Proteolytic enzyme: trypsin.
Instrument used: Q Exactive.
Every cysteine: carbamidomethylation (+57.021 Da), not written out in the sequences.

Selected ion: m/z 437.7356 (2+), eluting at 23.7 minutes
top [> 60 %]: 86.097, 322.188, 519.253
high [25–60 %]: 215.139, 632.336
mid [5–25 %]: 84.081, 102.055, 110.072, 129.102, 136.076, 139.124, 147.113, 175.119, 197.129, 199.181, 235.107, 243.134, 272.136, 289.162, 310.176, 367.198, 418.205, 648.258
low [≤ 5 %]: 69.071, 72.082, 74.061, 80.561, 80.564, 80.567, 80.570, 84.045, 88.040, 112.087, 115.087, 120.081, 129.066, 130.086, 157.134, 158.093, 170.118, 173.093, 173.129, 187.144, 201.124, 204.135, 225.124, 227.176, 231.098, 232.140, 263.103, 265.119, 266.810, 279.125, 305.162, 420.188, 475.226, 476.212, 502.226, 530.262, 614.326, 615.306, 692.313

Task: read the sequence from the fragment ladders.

The precursor is at m/z 437.7356, its charge is 2+, and its neutral mass is 873.457 Da.

Stepping through the y ions from the C-terminus, beginning from water plus a proton (19.018):
y1 175.119: +156.101 = R
y2 289.162: +114.043 = N
y3 418.205: +129.043 = E
y4 519.253: +101.048 = T
y5 632.336: +113.083 = L/I
What is left from the last y ion to MH+: 242.13 = a gap (could be E + L/I, or K + N, in either order)

Sequence with mass gaps: [242.13 Da]LTENR. Read L as L or I.

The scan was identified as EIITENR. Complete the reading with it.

The gap of 242.13 is EI, calculated 242.127.
The whole peptide comes to 873.456 Da, against 873.457 measured.

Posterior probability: 99%
Annotation:
- imm. T, 74.061
- imm. E-H2O, 84.045
- imm. L/I, 86.097
- a1, 102.055
- imm. R-NH3, 112.087
- y1-NH3, 158.093
- y1, 175.119
- II-CO internal, 199.181
- a2, 215.139
- b2-H2O, 225.124
- II internal, 227.176
- TE internal, 231.098
- b2, 243.134
- y2-NH3, 272.136
- y2, 289.162
- y3, 418.205
- y4-NH3, 502.226
- y4, 519.253
- y5-H2O, 614.326
- y5-NH3, 615.306
- y5, 632.336